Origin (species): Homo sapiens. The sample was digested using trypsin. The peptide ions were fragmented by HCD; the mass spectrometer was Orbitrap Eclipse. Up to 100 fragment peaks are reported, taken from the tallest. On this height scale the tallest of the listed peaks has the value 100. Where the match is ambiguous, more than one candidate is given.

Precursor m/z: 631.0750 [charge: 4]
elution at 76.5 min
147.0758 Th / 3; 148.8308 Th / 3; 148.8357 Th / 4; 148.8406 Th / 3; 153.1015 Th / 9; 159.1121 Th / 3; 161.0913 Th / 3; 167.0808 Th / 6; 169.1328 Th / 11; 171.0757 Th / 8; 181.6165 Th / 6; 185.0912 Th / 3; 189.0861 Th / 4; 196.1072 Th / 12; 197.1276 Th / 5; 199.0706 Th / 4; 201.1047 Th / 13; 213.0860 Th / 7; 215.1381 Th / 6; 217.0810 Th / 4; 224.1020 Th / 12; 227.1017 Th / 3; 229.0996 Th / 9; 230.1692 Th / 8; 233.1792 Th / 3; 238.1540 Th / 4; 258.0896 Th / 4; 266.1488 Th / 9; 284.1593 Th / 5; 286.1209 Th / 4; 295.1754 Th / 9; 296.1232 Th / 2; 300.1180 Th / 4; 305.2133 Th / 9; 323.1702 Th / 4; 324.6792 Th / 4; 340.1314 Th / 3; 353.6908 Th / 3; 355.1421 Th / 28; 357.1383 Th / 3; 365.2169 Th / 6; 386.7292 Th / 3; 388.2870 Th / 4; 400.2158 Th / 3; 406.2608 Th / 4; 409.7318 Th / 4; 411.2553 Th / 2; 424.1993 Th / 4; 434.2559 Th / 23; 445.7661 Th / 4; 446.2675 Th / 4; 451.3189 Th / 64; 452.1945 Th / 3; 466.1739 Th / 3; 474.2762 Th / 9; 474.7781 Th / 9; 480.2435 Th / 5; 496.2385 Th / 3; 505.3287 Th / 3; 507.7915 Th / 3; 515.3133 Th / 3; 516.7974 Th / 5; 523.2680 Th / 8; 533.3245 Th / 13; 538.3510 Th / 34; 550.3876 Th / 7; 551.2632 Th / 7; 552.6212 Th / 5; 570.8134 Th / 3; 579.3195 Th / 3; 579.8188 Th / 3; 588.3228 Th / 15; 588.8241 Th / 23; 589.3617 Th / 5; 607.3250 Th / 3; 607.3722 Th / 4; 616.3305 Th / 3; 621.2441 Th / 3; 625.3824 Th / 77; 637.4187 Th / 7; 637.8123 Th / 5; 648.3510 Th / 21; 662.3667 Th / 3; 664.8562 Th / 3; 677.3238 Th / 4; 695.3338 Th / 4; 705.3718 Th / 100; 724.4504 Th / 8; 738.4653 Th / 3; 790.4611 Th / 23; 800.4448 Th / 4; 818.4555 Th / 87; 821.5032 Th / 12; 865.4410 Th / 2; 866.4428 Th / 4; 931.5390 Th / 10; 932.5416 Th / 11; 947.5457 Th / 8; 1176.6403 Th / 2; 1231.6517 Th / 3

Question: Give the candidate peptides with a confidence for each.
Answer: (+304.21)-EVDGLLTSEPMGS(+79.97)PVSSK(+304.21)
Est. probability: 0.99

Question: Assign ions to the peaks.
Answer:
y1: 451.3189
y2: 538.3510
y3: 625.3824
y4: 724.4504
y5: 821.5032
y5^2+: 411.2553
y7^2+: 523.2680
b1: 434.2559
b2: 533.3245
b3: 648.3510
b4: 705.3718
b5: 818.4555
b6: 931.5390
y3-18: 607.3722
y6-98^2+: 445.7661
y7-98: 947.5457
y7-98^2+: 474.2762
y9-98^2+: 588.3228
b2-18: 515.3133
b5-18: 800.4448
a1: 406.2608
a2: 505.3287
a5: 790.4611
internal-TS-28: 161.0913
internal-PV-28: 169.1328
internal-TS-18: 171.0757
internal-TS: 189.0861
internal-PV: 197.1276
internal-SE-18: 199.0706
internal-PM-28: 201.1047
internal-LT: 215.1381
internal-SE: 217.0810
internal-EP: 227.1017
internal-PM: 229.0996
internal-PVS-18: 266.1488
internal-PVS: 284.1593
internal-PMG: 286.1209
cleaved tag: 305.2133
y6-98^2+ isotope: 446.2675
y7-98^2+ isotope: 474.7781
b6 isotope: 932.5416

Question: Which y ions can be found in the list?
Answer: y1, y2, y3, y4, y5 and y7.

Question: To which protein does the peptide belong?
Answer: Ataxin-2-like protein (ATXN2L, Q8WWM7), residues 582 to 599.

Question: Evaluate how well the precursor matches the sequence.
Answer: The expected m/z is 631.0743, making the error +1.2 ppm.